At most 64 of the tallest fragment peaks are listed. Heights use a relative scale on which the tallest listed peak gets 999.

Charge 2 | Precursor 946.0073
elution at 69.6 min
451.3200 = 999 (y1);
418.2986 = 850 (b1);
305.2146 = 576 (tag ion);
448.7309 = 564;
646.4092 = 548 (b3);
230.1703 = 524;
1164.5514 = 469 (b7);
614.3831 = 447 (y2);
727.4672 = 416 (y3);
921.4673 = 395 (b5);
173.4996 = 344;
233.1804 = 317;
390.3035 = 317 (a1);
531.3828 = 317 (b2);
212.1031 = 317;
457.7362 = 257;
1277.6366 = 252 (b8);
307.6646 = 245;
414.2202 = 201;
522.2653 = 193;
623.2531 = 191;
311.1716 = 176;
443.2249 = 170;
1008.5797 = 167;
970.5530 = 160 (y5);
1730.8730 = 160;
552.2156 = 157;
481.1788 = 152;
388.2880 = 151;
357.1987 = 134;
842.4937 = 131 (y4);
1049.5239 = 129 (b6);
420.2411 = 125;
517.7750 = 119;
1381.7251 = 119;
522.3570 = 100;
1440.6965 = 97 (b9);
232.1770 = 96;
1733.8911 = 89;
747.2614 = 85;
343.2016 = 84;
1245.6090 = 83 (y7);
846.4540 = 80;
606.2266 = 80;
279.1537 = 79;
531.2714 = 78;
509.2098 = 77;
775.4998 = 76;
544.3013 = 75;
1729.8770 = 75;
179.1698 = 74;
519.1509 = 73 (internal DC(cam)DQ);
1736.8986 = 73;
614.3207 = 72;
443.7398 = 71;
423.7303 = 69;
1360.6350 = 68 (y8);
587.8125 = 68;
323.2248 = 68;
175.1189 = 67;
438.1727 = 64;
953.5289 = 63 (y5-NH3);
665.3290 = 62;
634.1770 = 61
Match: (tmtpro)-LLDC(cam)DQDLYK(tmtpro)
Est. probability: 99%
Precursor mass error: -2.8 ppm
Bonds covered: 8 of 9
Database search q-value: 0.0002
Measured neutral mass: 1890.000 Da

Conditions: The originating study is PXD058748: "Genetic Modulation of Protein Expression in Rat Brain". The biological source of the sample is Rattus norvegicus. Recorded for this sample: material: whole brain. Digestion was done with trypsin. Spectra from Orbitrap Fusion, fragmentation method HCD.